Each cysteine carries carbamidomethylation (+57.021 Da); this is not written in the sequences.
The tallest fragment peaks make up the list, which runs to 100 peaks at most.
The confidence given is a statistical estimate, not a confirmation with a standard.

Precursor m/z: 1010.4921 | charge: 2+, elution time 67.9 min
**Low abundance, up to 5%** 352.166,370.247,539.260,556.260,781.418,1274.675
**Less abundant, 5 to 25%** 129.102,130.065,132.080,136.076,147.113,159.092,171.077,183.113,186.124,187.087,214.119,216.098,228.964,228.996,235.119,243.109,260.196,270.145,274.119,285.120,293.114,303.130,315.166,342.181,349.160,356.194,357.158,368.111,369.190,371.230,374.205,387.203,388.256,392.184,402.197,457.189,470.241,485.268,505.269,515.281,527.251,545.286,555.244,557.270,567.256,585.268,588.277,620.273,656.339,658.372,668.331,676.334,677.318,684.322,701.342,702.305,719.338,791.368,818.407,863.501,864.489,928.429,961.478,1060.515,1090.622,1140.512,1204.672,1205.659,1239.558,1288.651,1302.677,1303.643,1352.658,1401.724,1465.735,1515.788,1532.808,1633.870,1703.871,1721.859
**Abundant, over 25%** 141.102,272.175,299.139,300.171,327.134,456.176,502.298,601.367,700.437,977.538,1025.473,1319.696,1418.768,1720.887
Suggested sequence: YYEVILVDPHNPVIM(ox)SD - confident
Mods: oxidation on M15 | Molecular formula: C92H138N20O29S | Theoretical neutral mass: 2018.9659 Da | Error: +1.8 ppm | Matched intensity: 25% | Backbone bonds with an ion: 11 of 16 | Neutral mass: 2018.970 Da
Ions assigned: Imm-Y (136.08) | a2 (299.14) | b2 (327.13) | int. PHN (349.16) | y3 (368.11) | int. YEV (392.18) | b3 (456.18) | int. YEVI (505.27) | a4 (527.25) | int. PHNPV (545.29) | b4 (555.24) | int. PHNPVI (658.37) | b5 (668.33) | y6 (677.32) | b6 (781.42) | y7 (791.37) | y8 (928.43) | y9-CH4SO (961.48) | y9 (1025.47) | y10 (1140.51) | y11 (1239.56) | y12-CH4SO (1288.65) | y12 (1352.66) | y13 (1465.74)

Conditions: Experimental condition: organism: Metallosphaera javensis; material: whole cells; treatment: none (host monoculture). Digested with trypsin. Note that the data were acquired on Orbitrap Exploris 480 with HCD fragmentation.